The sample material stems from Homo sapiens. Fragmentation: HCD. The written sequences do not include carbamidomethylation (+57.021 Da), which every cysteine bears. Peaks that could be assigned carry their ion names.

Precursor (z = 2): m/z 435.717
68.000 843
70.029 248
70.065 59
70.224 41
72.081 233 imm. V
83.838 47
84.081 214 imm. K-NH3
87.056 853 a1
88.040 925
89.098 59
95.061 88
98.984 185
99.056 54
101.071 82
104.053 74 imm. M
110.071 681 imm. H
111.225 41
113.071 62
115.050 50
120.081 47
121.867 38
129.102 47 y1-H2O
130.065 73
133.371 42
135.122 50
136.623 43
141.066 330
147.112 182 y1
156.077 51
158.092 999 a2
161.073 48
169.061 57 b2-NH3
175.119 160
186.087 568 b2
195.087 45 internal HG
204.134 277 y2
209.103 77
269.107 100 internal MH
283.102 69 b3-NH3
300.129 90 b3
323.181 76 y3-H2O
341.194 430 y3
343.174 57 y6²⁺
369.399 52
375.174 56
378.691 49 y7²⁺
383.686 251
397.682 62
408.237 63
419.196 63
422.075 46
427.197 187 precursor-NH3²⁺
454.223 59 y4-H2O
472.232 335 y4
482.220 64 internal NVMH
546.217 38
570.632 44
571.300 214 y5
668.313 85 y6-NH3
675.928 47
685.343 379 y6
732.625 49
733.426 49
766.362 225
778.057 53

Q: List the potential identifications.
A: {"NANVMHGK": 0.99}

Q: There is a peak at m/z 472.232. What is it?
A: For m/z 472.232, the assignment is y4: the last 4 residues (MHGK), charge 1+.

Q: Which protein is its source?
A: E3 ubiquitin-protein ligase UBR4 (UBR4, Q5T4S7), residues 1581 to 1588.

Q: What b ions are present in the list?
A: b2 and b3.

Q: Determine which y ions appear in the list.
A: y1, y2, y3, y4, y5, y6 and y7.